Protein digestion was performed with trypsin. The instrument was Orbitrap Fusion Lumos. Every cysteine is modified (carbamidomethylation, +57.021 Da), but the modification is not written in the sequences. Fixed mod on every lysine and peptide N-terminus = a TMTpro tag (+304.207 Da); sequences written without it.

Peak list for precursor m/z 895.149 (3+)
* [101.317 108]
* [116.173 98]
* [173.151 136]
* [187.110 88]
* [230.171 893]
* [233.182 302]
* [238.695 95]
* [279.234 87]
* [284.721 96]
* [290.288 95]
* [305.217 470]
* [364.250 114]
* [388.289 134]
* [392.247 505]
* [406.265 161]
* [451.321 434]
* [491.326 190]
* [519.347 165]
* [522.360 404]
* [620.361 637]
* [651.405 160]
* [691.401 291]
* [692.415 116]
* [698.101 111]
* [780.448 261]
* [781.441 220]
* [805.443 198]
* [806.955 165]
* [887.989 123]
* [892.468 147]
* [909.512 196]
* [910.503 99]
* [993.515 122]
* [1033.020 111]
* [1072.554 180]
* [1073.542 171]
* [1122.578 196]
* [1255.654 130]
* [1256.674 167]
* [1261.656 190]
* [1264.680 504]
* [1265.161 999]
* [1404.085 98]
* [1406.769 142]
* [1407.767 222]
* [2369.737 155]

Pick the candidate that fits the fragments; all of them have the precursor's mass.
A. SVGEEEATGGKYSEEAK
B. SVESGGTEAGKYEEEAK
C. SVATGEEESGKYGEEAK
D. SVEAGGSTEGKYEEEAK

D. b and y ions matched in the spectrum: 5 for A, 10 for B, 5 for C and 14 for D.

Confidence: 99%
Peak annotations:
451.321  y1+
522.360  y2+
651.405  y3+
780.448  y4+
1072.554  y6+
781.441  y8++
392.247  b1+
491.326  b2+
620.361  b3+
691.401  b4+
805.443  b6+
892.468  b7+
993.515  b8+
1122.578  b9+
887.989  b12++
364.250  a1+
305.217  cleaved tag